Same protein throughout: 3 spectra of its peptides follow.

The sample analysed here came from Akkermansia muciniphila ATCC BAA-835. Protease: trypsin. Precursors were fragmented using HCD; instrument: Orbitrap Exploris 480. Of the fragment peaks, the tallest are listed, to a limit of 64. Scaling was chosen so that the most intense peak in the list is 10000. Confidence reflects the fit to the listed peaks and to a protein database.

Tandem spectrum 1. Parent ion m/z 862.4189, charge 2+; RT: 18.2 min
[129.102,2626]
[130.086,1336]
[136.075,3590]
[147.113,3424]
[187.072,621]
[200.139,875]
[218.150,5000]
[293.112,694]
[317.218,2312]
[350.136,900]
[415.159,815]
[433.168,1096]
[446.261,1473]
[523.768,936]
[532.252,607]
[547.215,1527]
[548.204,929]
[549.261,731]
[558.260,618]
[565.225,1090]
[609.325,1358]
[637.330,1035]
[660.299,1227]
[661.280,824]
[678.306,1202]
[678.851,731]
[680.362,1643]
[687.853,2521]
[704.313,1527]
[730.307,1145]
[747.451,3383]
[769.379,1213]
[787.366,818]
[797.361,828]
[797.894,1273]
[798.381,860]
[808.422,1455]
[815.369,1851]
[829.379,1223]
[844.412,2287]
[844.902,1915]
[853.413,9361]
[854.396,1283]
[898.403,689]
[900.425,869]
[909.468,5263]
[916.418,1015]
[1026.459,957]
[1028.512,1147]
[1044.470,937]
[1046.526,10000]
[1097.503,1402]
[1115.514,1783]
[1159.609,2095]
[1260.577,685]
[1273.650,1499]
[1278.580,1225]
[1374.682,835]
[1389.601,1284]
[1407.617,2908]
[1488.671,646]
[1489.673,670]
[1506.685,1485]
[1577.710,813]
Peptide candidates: {"EGYTNIHTQAYEVAK": "secure"}
Explained peaks:
  1046.53 y9
  853.41 prec-H2O++
  909.47 y8
  218.15 y2
  136.08 immonium Y
  147.11 y1
  1407.62 b12
  129.10 y1-H2O
  687.85 y12++
  317.22 y3
  1159.61 y10
  815.37 b7
  1115.51 b10
  680.36 y6
  547.22 b5-H2O
  704.31 b12++
  1273.65 y11
  1506.69 b13
  446.26 y4
  808.42 y7
  1097.50 b10-H2O
  609.33 y5
  130.09 y1-NH3
  1389.60 b12-H2O
  797.89 y14++
  660.30 b6-H2O
  1278.58 b11
  769.38 y13++
  678.31 b6
  1028.51 y9-H2O
  433.17 b4-H2O
  565.23 b5
  637.33 y11++
  916.42 b8
  1026.46 b9-H2O
  1044.47 b9
  523.77 y9++
  548.20 b5-NH3
  350.14 b3
  200.14 y2-H2O
  797.36 b7-H2O
  661.28 b6-NH3
  1577.71 b14
  678.85 y12-H2O++
  293.11 int. YE
  898.40 b8-H2O
  1489.67 b13-H2O 13C
  1488.67 b13-H2O
  187.07 b2
  558.26 b10++

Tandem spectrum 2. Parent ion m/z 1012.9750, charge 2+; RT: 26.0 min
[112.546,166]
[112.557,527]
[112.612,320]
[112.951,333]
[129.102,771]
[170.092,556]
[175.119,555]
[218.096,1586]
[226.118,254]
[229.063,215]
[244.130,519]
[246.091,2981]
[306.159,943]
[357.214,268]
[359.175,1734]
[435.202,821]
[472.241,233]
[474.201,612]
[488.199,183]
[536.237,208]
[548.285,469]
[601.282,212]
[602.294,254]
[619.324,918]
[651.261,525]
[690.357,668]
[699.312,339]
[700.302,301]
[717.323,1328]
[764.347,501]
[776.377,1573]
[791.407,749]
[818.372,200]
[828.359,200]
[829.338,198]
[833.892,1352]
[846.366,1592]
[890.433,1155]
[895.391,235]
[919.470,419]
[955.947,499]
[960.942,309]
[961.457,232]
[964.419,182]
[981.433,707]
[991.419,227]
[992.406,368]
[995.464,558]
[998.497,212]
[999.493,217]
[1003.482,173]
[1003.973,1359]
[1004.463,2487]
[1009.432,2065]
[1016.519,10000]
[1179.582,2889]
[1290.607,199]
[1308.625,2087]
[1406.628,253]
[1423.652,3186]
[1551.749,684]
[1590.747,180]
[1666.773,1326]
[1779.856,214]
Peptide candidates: {"NMIDKDEYPQTAAIEMR": "secure"}
Explained peaks:
  1016.52 y9
  1423.65 y12
  246.09 b2
  1179.58 y10
  1004.46 prec-NH3++
  1308.63 y11
  1009.43 b8
  359.18 b3
  846.37 b7
  218.10 a2
  776.38 y13++
  1003.97 prec-H2O++
  833.89 y14++
  717.32 b6
  1666.77 y14
  890.43 y15++
  306.16 y2
  619.32 y5
  435.20 y3
  791.41 y7
  981.43 a8
  1551.75 y13
  690.36 y6
  474.20 b4
  175.12 y1
  244.13 int. DK
  955.95 y16++
  548.29 y4
  919.47 y8
  992.41 b8-NH3
  699.31 b6-H2O
  700.30 b6-NH3
  357.21 int. IDK
  602.29 b5
  226.12 int. PQ
  1406.63 b12
  472.24 int. IDKD
  991.42 b8-H2O
  999.49 y9-NH3
  229.06 b2-NH3
  1779.86 y15
  536.24 int. KDEY
  818.37 a7
  828.36 b7-H2O
  1290.61 y11-H2O
  829.34 b7-NH3
  488.20 int. DKDE
  1590.75 b14

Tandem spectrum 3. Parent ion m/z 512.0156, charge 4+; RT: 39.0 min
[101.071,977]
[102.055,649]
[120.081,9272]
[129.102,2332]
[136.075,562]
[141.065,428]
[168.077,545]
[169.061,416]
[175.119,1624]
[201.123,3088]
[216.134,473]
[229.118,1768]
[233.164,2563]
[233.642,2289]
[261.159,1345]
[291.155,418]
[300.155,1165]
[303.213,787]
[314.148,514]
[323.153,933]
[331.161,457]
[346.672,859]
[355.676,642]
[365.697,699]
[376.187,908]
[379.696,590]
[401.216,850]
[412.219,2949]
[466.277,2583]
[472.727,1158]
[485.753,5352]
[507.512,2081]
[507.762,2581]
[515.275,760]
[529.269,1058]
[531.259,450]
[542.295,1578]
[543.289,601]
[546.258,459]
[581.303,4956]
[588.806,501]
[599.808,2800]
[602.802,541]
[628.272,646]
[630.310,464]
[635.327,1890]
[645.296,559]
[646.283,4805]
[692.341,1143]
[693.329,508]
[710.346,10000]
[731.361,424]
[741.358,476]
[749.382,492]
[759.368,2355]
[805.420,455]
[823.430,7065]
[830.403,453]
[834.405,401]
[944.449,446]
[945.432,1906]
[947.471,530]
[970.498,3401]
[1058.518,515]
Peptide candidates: {"QGFSKDLADLFLEDYKR": "secure"}
Explained peaks:
  710.35 y5
  120.08 immonium F
  823.43 y6
  485.75 y7++
  581.30 y4
  646.28 b6-NH3
  970.50 y7
  201.12 int. DL-CO
  412.22 y6++
  599.81 y9++
  466.28 y3
  507.76 prec-NH3++++
  233.16 int. LF-CO
  759.37 b7-NH3
  233.64 y3++
  507.51 prec-H2O++++
  945.43 b9-NH3
  635.33 y10++
  229.12 int. DL
  175.12 y1
  542.30 y8++
  261.16 int. LF
  300.16 int. DLA
  472.73 b9-H2O++
  692.34 y5-H2O
  529.27 b10-H2O++
  101.07 a1
  323.15 b6-H2O++
  376.19 int. DLF
  346.67 y5-H2O++
  303.21 y2
  102.06 immonium E
  355.68 y5++
  379.70 b7-H2O++
  136.08 immonium Y
  645.30 b6-H2O
  168.08 b2-H2O
  602.80 b11-H2O++
  1058.52 b10-NH3
  749.38 y12++
  216.13 int. SK
  331.16 int. SKD
  805.42 y6-H2O
  830.40 b8-NH3
  531.26 b5-NH3
  944.45 b9-H2O
  291.16 y4++
  169.06 b2-NH3

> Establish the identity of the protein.
Glutamate decarboxylase (Amuc_0372, B2UN99).

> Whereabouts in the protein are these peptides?
NMIDKDEYPQTAAIEMR (83-99), EGYTNIHTQAYEVAK (335-349), QGFSKDLADLFLEDYKR (425-441).

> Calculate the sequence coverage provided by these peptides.
They account for 49 of the protein's 466 residues (11%).